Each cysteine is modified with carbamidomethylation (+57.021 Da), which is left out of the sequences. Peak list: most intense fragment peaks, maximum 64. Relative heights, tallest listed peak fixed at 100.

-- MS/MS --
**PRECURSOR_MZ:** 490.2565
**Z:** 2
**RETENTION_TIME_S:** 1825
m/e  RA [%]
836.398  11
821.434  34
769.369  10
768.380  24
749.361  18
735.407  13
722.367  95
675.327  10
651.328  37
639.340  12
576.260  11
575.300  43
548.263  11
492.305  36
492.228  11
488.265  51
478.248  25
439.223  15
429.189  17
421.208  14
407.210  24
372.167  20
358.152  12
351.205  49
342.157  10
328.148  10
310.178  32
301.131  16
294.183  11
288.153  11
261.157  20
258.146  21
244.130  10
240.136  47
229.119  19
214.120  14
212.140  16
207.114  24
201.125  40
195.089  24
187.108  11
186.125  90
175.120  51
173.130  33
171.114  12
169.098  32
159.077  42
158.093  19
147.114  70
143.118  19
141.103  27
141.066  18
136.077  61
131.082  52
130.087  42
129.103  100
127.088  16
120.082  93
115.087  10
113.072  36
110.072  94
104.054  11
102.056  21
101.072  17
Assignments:
110.072: imm H
120.082: imm F
129.103: y1-18
130.087: y1-17
131.082: a2
136.077: imm Y
141.066: b2-18
143.118: internal VA-28
147.114: y1
159.077: b2
171.114: internal VA
173.130: internal TV-28
195.089: internal HG
201.125: internal TV
240.136: b3-18
258.146: b3
294.183: y2
301.131: internal YH
342.157: internal HGF
351.205: y3
358.152: internal YHG
372.167: internal AYH
429.189: internal AYHG
488.265: y4
651.328: y5
722.367: y6
821.434: y7
Potential peptides:
  GTVAYHGFK | firm, 99%
PTMs: none; Chemical formula: C46H66N12O12; Calculated monoisotopic mass: 978.4923 Da; Bond coverage: 7 of 8; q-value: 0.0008; Organism: Candida albicans; Observed mass: 978.498 Da; Residues the ladder does not order: G1-T2

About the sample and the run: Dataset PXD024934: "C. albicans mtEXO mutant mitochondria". The sample comes from Candida albicans. Experimental condition: material: isolated mitochondria; extract: FASP trypsin digest. The proteins underwent trypsin digestion. How were the spectra acquired? On LTQ Orbitrap Elite, using HCD.